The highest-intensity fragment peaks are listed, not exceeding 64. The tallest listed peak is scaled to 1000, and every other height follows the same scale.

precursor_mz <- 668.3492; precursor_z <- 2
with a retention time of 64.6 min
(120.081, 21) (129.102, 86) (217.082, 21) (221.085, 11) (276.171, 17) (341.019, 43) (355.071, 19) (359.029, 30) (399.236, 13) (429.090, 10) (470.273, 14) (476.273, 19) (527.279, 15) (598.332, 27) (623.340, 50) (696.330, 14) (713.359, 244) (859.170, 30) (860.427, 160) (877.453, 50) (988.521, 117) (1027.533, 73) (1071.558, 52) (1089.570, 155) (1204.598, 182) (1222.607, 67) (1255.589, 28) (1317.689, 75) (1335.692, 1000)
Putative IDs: {"REIAQDFKTDL": "99%"}
Molecular formula: C58H94N16O20 | Error: +0.6 ppm | Intensity explained: 80% | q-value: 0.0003 | Neutral mass: 1334.684 Da | Order taken from the database: R1-I3
Ions assigned:
  120.081 imm. F
  217.082 int TD
  276.171 int FK
  399.236 b3+
  470.273 b4+
  476.273 y4+
  598.332 b5+
  623.340 y5+
  696.330 b6-NH3+
  713.359 b6+
  860.427 b7+
  988.521 b8+
  1071.558 b9-H2O+
  1089.570 b9+
  1204.598 b10+
  1335.692 precursor+

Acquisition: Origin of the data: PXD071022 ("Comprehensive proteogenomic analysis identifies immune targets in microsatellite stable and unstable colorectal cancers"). The sample derives from Homo sapiens. HLA class I immunopeptidomics of primary colorectal tumours was combined with matched RNA-seq. The aim was to find tumour-associated and aberrantly expressed tumour-specific antigens, and to test whether microsatellite-stable tumours are antigen poor compared with microsatellite-unstable ones. Each tumour gave one immunoprecipitation, injected twice. Experimental condition: material: primary tumor tissue (colon); clinical group: colorectal adenocarcinoma; extract: HLA class I peptides (W6/32 immunoprecipitation). Enzyme: none (no digestion step). Analysis was carried out on Orbitrap Ascend.